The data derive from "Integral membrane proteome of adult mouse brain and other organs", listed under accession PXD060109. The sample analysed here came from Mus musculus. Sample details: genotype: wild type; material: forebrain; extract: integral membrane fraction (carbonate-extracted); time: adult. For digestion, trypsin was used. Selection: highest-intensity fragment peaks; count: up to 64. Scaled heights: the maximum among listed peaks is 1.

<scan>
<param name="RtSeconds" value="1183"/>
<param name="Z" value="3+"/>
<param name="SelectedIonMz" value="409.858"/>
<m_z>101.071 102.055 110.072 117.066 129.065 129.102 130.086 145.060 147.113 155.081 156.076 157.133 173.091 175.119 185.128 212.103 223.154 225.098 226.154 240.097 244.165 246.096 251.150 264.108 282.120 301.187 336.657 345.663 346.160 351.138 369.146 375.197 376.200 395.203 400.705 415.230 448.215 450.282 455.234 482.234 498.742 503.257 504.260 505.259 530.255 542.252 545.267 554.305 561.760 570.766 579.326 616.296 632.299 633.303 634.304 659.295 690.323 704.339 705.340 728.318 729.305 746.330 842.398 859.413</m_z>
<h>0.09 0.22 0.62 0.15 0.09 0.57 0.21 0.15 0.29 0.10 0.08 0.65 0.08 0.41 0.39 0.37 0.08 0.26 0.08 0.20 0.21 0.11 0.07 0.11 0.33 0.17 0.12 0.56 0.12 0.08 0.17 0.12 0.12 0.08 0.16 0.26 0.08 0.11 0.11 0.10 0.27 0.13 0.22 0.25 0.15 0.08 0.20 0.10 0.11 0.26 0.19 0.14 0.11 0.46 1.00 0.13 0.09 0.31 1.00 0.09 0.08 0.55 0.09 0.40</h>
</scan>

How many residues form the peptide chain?
Residue count: 12.

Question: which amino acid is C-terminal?
K, that is, lysine.

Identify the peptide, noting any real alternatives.
SGSHLSEDNGPK
How sure: secure, 99%
Also possible: n/a

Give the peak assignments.
102.055 (immonium E), 110.072 (immonium H), 117.066 (a2+), 129.102 (y1-H2O+), 130.086 (y1-NH3+), 145.060 (b2+), 147.113 (y1+), 226.154 (y2-H2O+), 244.165 (y2+), 264.108 (GSH-H2O internal), 282.120 (GSH internal), 301.187 (y3+), 351.138 (b4-H2O+), 395.203 (GSHL internal), 415.230 (y4+), 482.234 (b5+), 498.742 (y9++), 530.255 (y5+), 542.252 (y10++), 561.760 (y11-H2O++), 570.766 (y11++), 659.295 (y6+), 728.318 (y7-H2O+), 729.305 (y7-NH3+), 746.330 (y7+), 859.413 (y8+)

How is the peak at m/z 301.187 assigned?
m/z 301.187 is due to y3+, that is, the last 3 residues (GPK), charge 1+.

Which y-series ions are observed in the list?
y1, y2, y3, y4, y5, y6, y7, y8, y9, y10 and y11.

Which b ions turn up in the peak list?
b2 and b5.

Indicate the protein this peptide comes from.
Isoform 2 of Disks large-associated protein 4 (Dlgap4, B1AZP2-2), residues 676 to 687.